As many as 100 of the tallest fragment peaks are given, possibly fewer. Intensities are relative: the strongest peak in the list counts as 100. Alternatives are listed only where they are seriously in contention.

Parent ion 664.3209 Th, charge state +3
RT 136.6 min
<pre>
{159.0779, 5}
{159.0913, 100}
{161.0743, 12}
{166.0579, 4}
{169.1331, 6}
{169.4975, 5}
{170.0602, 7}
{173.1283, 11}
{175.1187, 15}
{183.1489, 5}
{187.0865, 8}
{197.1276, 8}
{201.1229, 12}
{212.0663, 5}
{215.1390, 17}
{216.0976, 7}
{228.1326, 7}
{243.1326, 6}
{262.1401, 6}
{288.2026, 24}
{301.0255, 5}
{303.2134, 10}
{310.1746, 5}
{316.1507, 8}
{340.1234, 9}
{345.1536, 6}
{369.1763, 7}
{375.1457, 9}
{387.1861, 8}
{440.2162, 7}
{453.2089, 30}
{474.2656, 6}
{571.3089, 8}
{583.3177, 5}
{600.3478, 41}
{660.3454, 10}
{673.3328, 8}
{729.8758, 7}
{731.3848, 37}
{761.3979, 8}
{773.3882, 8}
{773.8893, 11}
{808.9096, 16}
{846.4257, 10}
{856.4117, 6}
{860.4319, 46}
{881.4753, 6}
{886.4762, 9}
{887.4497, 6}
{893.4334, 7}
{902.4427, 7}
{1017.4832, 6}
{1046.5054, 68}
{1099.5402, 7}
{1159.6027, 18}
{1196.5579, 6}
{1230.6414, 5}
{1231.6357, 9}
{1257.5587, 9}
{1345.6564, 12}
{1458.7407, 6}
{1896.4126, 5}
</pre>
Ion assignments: {"internal AS": 159.0779, "immonium W": 159.0913, "a(2)": 161.0743, "internal SL-CO": 173.1283, "y(1)": 175.1187, "internal SL": 201.1229, "y(2)": 303.2134, "internal SLD": 316.1507, "internal WAS": 345.1536, "b(3)": 375.1457, "internal ASLD": 387.1861, "y(5)-NH3": 583.3177, "y(5)": 600.3478, "y(11)++": 673.3328, "y(12)++": 729.8758, "y(6)": 731.3848, "y(13)++": 773.3882, "y(13)++ isotope": 773.8893, "y(14)++": 808.9096, "y(7)": 860.4319, "y(15)-NH3++": 893.4334, "y(8)": 1046.5054, "y(9)": 1159.6027, "y(10)": 1230.6414, "y(11)": 1345.6564, "y(12)": 1458.7407}
Putative peptide: GMWASLDALWEMPAEKR (high, 99%)
Calculated monoisotopic mass: 1989.9441 Da
Share of listed intensity explained: 63%
Backbone bonds with an ion: 12 of 16
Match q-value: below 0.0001
Observed mass: 1989.941 Da
Residues whose order the peaks leave open: G1-W3, P13-E15

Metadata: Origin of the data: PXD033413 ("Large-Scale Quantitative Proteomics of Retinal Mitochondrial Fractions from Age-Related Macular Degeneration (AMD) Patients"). Taxon: Homo sapiens. Experimental condition: material: retinal pigment epithelium, organelle-enriched fraction; clinical group: early AMD (Minnesota Grading System stage 2). The sample was digested using trypsin. Instrument = Orbitrap Fusion Lumos.